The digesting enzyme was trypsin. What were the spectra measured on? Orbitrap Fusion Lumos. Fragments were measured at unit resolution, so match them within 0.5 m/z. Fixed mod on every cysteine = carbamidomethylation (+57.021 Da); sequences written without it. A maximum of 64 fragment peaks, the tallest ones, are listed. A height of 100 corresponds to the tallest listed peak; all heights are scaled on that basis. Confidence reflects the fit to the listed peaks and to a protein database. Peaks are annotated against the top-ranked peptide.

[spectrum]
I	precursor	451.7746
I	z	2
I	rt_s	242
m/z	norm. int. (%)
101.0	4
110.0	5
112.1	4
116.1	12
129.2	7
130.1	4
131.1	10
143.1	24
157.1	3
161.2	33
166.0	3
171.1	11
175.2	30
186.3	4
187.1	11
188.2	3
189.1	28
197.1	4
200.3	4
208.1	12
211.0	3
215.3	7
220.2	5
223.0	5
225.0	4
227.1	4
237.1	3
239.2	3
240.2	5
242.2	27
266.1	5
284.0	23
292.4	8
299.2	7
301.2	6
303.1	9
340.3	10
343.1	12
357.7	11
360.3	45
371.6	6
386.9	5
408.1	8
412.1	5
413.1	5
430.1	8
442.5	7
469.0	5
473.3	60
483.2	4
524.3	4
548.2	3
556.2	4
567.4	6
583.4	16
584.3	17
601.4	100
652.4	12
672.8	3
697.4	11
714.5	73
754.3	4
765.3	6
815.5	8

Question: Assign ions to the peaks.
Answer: a2 at 161.2; b2-H2O at 171.1; y1 at 175.2; b2 at 189.1; b3-H2O at 284.0; y2 at 303.1; y3-NH3 at 343.1; y6 2+ at 357.7; y3 at 360.3; b4-H2O at 412.1; y4 at 473.3; b6-NH3 or y5-H2O at 583.4; y5 at 601.4; y6-NH3 at 697.4; y6 at 714.5; y7 at 815.5

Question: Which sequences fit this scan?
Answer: STLQIGKR 0.99

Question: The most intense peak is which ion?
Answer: m/z 601.4 is identified as y5, representing the last 5 residues (QIGKR), charge 1+.

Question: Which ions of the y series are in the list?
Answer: y1, y2, y3, y4, y5, y6 and y7.